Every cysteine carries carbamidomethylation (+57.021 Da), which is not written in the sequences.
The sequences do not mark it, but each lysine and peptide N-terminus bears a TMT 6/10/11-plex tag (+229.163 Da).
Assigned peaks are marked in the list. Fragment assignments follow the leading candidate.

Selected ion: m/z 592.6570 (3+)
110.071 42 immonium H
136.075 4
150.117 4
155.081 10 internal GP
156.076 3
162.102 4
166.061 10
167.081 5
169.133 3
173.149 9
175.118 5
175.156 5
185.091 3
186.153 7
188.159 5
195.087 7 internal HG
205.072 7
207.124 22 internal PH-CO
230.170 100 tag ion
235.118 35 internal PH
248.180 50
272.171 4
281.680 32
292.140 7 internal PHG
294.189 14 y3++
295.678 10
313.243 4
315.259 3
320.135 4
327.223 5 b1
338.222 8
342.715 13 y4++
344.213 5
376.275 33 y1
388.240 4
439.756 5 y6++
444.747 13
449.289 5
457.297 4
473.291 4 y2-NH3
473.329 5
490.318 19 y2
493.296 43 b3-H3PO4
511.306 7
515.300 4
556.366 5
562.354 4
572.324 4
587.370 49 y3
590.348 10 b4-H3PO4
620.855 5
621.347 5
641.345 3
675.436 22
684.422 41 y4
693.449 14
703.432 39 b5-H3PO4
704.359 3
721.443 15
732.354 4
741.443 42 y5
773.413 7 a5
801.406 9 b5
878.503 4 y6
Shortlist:
#1 PPS[+79.9663]PLPHGPPNK (99%)
Theoretical neutral mass: 1774.9537 Da; Error: -2.5 ppm; Explained intensity: 64%; Cleavages seen: 8 of 11; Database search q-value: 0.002; Organism: Homo sapiens; Residues whose order the peaks leave open: P2-L5

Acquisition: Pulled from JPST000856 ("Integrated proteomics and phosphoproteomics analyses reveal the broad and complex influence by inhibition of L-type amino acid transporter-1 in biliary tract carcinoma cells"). The specimen is from Homo sapiens. Recorded for this sample: strain: HuCCT1; material: biliary tract cancer cells; extract: IMAC phosphopeptide enrichment. Peptides were generated by digestion with trypsin. Measured on Q Exactive.